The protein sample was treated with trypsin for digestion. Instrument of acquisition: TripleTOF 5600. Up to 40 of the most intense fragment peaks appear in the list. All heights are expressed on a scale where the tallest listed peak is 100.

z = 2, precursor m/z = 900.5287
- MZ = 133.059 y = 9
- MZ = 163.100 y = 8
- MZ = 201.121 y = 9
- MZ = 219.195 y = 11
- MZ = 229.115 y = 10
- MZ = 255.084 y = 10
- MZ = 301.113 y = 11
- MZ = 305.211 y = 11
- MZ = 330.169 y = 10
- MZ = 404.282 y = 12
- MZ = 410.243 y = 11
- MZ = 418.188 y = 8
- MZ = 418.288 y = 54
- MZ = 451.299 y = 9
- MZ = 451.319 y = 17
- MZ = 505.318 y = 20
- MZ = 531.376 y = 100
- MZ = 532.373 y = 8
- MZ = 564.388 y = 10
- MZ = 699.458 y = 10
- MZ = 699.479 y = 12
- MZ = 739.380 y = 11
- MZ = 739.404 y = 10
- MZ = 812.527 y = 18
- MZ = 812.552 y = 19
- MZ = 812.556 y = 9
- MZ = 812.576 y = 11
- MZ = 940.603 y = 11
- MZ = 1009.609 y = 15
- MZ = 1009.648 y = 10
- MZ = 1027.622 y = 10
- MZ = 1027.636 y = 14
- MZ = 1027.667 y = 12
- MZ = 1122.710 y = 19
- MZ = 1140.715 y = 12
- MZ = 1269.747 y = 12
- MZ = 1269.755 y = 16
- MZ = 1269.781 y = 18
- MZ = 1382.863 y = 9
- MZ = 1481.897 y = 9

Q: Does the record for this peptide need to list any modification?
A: Yes, report an iTRAQ 8-plex tag on the N-terminus.

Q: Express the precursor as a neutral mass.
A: 1799.043 Da, from (m/z − 1.00728) × 2.

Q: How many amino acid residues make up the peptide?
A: 14 residues in total.

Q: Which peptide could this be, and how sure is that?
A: (itraq8)-LIPAIQSIEIVEGN
ID confidence: confident

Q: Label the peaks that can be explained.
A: y1 at 133.059; internal SI at 201.121; internal VE at 229.115; y3-H2O at 301.113; whole tag at 305.211; y4 at 418.188; b1 at 418.288; b2 at 531.376; b4 at 699.479; b5 at 812.556; b6 at 940.603; b7-H2O at 1009.648; b7 at 1027.636; b8-H2O at 1122.710; b8 at 1140.715; b9 at 1269.781; b10 at 1382.863; b11 at 1481.897

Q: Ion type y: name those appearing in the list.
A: y1 and y4.

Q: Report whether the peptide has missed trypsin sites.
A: Count: 0.

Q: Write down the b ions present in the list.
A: b1, b2, b4, b5, b6, b7, b8, b9, b10 and b11.

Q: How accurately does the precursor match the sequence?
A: The calculated value is m/z 900.5246, and the resulting error is +4.5 ppm.